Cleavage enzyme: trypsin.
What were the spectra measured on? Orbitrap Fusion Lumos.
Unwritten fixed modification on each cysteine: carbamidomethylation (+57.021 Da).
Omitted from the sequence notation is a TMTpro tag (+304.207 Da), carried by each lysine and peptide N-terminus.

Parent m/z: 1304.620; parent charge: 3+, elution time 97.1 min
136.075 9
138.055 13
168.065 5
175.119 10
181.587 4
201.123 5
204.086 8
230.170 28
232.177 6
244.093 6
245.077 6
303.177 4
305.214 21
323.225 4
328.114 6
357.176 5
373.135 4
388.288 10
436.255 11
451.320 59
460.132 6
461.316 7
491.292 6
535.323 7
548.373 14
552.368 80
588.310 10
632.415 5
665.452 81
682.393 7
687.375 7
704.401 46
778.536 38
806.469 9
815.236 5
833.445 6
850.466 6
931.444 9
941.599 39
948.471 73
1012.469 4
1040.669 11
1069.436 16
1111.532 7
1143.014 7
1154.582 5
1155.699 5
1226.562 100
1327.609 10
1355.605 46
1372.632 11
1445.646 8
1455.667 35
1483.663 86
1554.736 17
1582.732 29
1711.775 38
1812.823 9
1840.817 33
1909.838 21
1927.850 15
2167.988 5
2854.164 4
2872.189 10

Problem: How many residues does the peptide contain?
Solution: Residues: 27.

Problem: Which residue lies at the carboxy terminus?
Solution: Residue: lysine (K).

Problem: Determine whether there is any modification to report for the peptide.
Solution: Negative.

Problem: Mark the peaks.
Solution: 1226.562 b_7, 1483.663 b_9, 665.452 y_3, 552.368 y_2, 948.471 b_5, 451.320 y_1, 1355.605 b_8, 704.401 b_3, 941.599 y_5, 1711.775 b_11, 778.536 y_4, 1455.667 a_9, 1840.817 b_12, 1582.732 b_10, 305.214 cleaved tag, 1909.838 b_13-H2O, 1554.736 a_10, 1927.850 b_13, 1040.669 y_6, 2872.189 b_21, 1327.609 a_8, 1812.823 a_12, 136.075 immonium Y, 931.444 b_5-NH3, 461.316 b_1, 1111.532 b_6, 687.375 b_3-NH3, 460.132 internal DDND, 833.445 b_4, 245.077 internal DE, 244.093 internal QD, 1155.699 y_7, 201.123 internal SL, 357.176 internal EQV, 373.135 internal QDE, 2854.164 b_21-H2O

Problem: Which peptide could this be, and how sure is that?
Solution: RQDEDYDEQVEESLQDEDDNDVYILTK
Posterior probability: 0.99

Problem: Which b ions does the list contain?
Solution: b1, b3, b4, b5, b6, b7, b8, b9, b10, b11, b12, b13 and b21.